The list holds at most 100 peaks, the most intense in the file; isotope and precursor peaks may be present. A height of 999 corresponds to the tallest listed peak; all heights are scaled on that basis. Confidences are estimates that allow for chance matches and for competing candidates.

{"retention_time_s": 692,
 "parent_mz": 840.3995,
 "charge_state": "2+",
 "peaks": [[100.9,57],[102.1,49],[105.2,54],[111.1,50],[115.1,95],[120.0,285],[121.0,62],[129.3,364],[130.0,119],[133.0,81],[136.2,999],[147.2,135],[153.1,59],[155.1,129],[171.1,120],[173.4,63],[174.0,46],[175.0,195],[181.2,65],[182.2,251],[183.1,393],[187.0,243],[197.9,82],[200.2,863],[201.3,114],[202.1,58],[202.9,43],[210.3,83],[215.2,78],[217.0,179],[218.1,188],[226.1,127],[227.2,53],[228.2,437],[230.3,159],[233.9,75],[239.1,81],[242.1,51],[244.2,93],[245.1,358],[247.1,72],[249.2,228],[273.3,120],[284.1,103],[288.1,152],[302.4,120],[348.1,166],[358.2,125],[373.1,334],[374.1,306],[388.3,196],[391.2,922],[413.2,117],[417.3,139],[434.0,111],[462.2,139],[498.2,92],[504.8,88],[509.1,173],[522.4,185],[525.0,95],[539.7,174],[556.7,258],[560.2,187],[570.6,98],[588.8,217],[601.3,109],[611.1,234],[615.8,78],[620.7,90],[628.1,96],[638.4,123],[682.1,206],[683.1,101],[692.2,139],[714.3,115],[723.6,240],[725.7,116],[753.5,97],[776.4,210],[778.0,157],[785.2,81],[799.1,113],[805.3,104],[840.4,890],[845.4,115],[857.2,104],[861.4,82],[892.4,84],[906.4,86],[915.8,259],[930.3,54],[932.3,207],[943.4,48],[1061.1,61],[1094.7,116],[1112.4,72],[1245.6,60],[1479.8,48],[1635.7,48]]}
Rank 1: QVYLPM(ox)SYC(cam)YAIR
P(correct): 99%
Modifications: oxidation on M6 and carbamidomethylation on C9; Backbone bonds with an ion: 11 of 12; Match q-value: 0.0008; Observed mass: 1678.784 Da; Order taken from the database: Y10-A11
Peaks accounted for:
175.0 y1
288.1 y2
522.4 y4
682.1 y5
845.4 y6
932.3 y7
588.8 y9++
776.4 y12++
228.2 b2
391.2 b3
601.3 b5
373.1 b3-H2O
100.9 a1
200.2 a2
136.2 immonium Y
683.1 y5 isotope

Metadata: Protease used: trypsin. Measurements were performed with Orbitrap Fusion Lumos as the instrument. Fragments were measured at unit resolution, so match them within 0.5 m/z.